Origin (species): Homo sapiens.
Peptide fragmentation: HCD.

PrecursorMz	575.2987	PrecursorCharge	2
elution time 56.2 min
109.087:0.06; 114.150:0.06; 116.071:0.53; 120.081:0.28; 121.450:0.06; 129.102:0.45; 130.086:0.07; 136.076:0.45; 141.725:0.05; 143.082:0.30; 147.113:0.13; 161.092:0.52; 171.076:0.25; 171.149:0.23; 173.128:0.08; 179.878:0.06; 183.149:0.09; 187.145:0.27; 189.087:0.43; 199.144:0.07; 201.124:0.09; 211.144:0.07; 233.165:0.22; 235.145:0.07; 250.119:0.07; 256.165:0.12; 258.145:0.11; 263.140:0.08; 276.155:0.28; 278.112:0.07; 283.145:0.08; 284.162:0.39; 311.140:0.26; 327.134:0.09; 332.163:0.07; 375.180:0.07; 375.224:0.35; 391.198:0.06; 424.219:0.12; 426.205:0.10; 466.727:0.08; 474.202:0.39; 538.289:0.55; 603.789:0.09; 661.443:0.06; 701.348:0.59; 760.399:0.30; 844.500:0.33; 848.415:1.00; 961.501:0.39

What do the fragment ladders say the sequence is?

The neutral mass calculated from the precursor m/z 575.2987 and charge 2+ is 1148.583 Da.

For the y series, read from the C-terminus and start from water plus a proton (19.018):
y1 147.113: +128.095 = K
y2 276.155: +129.042 = a gap consistent with E
y3 375.224: +99.069 = V
y4 538.289: +163.065 = Y
y5 701.348: +163.059 = Y
y6 848.415: +147.067 = F
y7 961.501: +113.086 = L/I
Remaining mass between the last y ion and MH+: 188.09 = a mass that would fit S + T

Putting the steps together: {188.09}LFYYV{129.042}K. This is not a full sequence. I and L are not distinguished.

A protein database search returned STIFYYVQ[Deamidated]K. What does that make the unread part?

- ST: calculated 188.080, observed 188.09
- Q[Deamidated]: calculated 129.043, observed 129.042
Calculated mass 1148.575 Da; observed 1148.583 Da.

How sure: 0.99
Fragment matches:
immonium F	120.081
y1-H2O	129.102
y1-NH3	130.086
immonium Y	136.076
y1	147.113
a2	161.092
b2-H2O	171.076
b2	189.087
int(YV-CO)	235.145
y2-H2O	258.145
int(YV)	263.140
y2	276.155
int(FY-CO)	283.145
b3-H2O	284.162
int(FY)	311.140
int(YY)	327.134
y3	375.224
int(YYV)	426.205
int(FYY)	474.202
y4	538.289
y5	701.348
y6	848.415
y7	961.501